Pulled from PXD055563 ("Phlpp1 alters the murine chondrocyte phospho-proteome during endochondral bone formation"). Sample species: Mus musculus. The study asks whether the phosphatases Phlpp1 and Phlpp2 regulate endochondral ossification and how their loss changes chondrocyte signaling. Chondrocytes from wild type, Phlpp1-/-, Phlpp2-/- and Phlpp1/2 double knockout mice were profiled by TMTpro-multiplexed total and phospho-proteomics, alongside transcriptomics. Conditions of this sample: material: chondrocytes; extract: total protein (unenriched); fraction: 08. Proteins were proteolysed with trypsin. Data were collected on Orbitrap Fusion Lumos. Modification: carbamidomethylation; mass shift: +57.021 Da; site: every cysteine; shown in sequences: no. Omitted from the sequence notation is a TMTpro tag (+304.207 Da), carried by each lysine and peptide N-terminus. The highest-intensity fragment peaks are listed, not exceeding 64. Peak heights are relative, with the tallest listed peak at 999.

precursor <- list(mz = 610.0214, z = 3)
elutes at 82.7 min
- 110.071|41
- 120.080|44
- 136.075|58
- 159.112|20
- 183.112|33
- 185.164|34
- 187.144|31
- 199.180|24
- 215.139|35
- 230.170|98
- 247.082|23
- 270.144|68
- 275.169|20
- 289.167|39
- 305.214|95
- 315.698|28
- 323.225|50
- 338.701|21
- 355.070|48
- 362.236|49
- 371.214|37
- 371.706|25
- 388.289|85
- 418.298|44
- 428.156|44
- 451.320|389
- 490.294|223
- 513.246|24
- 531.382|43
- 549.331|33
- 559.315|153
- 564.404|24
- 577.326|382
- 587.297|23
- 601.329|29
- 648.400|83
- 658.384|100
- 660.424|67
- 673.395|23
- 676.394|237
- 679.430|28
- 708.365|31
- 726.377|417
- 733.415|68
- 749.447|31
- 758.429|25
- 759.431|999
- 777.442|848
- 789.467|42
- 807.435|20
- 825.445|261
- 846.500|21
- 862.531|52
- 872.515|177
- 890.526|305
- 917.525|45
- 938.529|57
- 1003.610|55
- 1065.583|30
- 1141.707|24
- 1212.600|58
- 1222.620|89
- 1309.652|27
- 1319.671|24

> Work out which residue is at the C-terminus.
K, that is, lysine.

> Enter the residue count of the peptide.
Length: 11 residues.

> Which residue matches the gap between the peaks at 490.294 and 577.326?
Spacing 87.032 -> serine (S), residue mass 87.032.

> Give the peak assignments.
- y1, 451.320
- y3, 726.377
- y4, 825.445
- y5, 938.529
- b1, 362.236
- b2, 490.294
- b3, 577.326
- b4, 676.394
- b5, 777.442
- b6, 890.526
- b7, 1003.610
- y3-H2O, 708.365
- y4-H2O, 807.435
- b3-H2O, 559.315
- b4-H2O, 658.384
- b5-H2O, 759.431
- b6-H2O, 872.515
- a3, 549.331
- a4, 648.400
- a5, 749.447
- a6, 862.531
- TL-CO internal, 187.144
- TL internal, 215.139
- intact tag, 305.214

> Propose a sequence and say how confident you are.
GQSVTLIVDCK
Reliability: firm, 99%
Also possible: none

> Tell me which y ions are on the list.
y1, y3, y4 and y5.

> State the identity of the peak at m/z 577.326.
m/z: 577.326 | Ion: b3 | Description: the first 3 residues (GQS), charge 1+

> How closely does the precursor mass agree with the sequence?
The calculated m/z comes out at 610.0213, for an error of +0.1 ppm.

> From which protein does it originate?
Collagen alpha-2(XI) chain (Col11a2, Q64739), residues 158 to 168.